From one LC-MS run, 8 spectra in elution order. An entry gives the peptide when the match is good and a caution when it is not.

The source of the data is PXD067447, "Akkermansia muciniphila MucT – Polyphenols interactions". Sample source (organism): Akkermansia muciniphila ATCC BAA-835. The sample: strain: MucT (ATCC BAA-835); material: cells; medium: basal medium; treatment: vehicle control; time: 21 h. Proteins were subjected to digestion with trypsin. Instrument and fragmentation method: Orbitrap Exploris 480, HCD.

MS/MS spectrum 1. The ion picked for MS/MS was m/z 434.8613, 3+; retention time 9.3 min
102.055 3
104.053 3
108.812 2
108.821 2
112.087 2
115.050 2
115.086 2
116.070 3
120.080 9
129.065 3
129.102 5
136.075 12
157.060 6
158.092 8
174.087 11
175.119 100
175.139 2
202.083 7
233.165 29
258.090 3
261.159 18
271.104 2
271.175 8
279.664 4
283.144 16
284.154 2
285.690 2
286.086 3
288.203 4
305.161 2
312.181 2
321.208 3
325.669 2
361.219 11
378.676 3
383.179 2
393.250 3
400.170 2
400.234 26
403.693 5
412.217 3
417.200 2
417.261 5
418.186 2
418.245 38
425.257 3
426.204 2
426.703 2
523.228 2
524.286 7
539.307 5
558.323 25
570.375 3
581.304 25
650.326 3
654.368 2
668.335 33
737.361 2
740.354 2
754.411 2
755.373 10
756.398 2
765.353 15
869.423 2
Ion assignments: none made
Putative peptide: no peptide assigned
Observed mass: 1301.562 Da
Several fragments fit a peptide of similar m/z: NSSGYSVR, charge 2, m/z 435.21; its peaks: y1+ 175.119, b2+ 202.083, y3+ 361.219, y4+ 524.286, y5+ 581.304, y6+ 668.335, y7+ 755.373

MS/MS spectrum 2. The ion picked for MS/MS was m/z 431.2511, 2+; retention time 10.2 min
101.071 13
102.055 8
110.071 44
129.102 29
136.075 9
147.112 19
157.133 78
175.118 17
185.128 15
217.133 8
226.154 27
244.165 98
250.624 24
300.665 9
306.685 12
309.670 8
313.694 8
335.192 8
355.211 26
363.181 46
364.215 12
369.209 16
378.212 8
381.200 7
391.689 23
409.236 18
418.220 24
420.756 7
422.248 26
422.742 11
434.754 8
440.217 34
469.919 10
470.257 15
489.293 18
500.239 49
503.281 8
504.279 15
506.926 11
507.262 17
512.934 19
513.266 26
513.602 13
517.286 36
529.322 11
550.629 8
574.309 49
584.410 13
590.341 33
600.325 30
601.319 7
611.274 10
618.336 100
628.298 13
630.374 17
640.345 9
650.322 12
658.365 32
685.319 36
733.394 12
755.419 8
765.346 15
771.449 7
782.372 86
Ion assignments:
  129.102 y1-H2O+
  147.112 y1+
  226.154 y2-H2O+
  244.165 y2+
  300.665 b5-H2O++
  309.670 b5++
  418.220 b3+
  422.248 precursor-H2O++
  422.742 precursor-NH3++
  489.293 a4+
  517.286 b4+
  590.341 a5+
  600.325 b5-H2O+
  618.336 b5+
Putative peptide: RFNVTPK
Confidence in the match: 30%
Observed mass: 860.488 Da
Looks chimeric with: ALEKRPFPPGQHGMR, charge 4, m/z 430.98; its peaks: y1+ 175.118, b2+ 185.128, y3+ 363.181, y4+ 500.239, y5+ 628.298, y6+ 685.319, y7+ 782.372

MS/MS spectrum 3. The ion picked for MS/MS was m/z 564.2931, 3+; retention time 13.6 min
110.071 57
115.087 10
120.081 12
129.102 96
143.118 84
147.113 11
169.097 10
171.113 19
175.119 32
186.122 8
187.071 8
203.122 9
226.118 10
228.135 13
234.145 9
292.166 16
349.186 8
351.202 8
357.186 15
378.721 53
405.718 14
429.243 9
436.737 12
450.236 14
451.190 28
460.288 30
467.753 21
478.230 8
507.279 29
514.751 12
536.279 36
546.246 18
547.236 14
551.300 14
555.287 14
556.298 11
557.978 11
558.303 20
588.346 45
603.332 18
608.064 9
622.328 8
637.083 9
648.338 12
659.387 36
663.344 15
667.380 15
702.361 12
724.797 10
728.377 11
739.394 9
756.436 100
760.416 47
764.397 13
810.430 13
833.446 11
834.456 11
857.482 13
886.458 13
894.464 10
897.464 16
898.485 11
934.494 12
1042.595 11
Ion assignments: none made
Putative peptide: none found
Observed mass: 1689.857 Da

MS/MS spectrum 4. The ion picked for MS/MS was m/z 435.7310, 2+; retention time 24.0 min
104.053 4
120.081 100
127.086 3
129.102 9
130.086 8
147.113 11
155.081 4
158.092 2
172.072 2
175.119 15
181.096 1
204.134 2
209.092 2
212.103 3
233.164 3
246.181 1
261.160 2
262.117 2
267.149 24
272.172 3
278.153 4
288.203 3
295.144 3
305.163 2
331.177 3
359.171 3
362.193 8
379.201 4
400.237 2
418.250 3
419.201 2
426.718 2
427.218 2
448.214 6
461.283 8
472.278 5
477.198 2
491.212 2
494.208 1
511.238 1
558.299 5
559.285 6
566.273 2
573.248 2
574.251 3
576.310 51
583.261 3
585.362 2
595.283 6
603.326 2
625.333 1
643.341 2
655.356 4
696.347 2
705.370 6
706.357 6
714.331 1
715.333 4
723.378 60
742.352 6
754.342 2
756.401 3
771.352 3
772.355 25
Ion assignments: none made
Putative peptide: no confident match
Observed mass: 869.447 Da

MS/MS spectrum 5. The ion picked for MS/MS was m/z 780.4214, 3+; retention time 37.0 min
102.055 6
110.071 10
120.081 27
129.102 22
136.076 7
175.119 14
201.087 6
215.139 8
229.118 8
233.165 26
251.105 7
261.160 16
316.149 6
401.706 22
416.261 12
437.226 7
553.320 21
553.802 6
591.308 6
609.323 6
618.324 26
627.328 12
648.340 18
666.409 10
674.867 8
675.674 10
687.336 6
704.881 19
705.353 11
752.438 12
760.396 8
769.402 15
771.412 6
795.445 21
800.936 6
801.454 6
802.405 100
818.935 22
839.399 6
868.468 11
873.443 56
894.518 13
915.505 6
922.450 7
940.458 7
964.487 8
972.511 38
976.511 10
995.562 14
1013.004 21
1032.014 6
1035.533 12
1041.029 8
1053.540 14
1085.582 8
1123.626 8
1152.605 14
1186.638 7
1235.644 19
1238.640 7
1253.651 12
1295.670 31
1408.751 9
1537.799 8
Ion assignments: none made
Putative peptide: no reliable match
Observed mass: 2338.242 Da
Several fragments fit a peptide of similar m/z: LFESEVVEIGDQTVEIHGIAR, charge 3, m/z 781.07; its peaks: y1+ 175.119, b2+ 261.160, y4+ 416.261, y5+ 553.320, y6+ 666.409, y7+ 795.445, y8+ 894.518, y9+ 995.562, y10+ 1123.626, y12+ 1295.670, y13+ 1408.751, y14+ 1537.799

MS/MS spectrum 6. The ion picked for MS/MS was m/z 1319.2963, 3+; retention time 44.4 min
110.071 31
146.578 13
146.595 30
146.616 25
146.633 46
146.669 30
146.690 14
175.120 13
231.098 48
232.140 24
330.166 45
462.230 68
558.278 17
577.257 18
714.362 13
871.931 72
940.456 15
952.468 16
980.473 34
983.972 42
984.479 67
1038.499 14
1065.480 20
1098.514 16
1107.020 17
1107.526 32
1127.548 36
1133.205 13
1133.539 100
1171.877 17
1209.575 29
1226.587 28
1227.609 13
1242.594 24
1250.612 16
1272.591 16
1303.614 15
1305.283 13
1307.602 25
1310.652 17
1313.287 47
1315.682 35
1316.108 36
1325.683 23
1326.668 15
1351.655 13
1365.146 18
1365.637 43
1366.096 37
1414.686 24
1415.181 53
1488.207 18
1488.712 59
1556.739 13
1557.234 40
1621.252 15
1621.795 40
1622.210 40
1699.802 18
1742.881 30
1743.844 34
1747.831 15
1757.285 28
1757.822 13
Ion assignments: none made
Putative peptide: not identified
Observed mass: 3954.867 Da

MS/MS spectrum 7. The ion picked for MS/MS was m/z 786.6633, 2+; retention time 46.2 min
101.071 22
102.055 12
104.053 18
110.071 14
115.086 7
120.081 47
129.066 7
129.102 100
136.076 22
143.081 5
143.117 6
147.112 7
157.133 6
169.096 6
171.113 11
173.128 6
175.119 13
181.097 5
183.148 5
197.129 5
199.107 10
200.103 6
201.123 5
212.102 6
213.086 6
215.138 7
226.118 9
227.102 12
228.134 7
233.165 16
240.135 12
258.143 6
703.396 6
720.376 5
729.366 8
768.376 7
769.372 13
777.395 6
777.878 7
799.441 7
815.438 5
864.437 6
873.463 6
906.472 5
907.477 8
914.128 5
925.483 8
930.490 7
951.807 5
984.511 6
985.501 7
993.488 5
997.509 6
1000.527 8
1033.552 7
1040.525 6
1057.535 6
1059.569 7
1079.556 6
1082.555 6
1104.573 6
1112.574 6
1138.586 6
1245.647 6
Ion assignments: none made
Putative peptide: not identified
Observed mass: 1571.312 Da

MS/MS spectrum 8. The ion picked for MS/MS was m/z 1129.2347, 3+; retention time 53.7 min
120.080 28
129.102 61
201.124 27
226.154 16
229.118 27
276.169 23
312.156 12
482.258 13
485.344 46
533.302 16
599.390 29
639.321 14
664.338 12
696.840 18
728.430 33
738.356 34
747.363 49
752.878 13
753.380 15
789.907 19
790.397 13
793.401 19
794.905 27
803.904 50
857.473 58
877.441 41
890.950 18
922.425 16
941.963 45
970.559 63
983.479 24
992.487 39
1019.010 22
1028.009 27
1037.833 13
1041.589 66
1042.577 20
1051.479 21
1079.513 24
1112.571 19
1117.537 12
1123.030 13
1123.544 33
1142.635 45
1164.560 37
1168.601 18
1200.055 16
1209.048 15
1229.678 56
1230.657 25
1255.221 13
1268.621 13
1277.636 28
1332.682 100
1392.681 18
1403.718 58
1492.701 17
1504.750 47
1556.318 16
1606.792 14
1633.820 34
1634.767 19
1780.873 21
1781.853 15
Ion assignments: none made
Putative peptide: unassigned
Observed mass: 3384.682 Da
Several fragments fit a peptide of similar m/z: FKKEMEEELLDTLFETACSTALEENPKLK, charge 3, m/z 1129.57; its peaks: b2+ 276.169, y4+ 485.344, y5+ 599.390, y6+ 728.430, y7+ 857.473, y8+ 970.559, y9+ 1041.589, b8+ 1051.479, y10+ 1142.635, b9+ 1164.560, y11+ 1229.678, b10+ 1277.636, y12+ 1332.682, y13+ 1403.718, y15+ 1633.820, y16+ 1780.873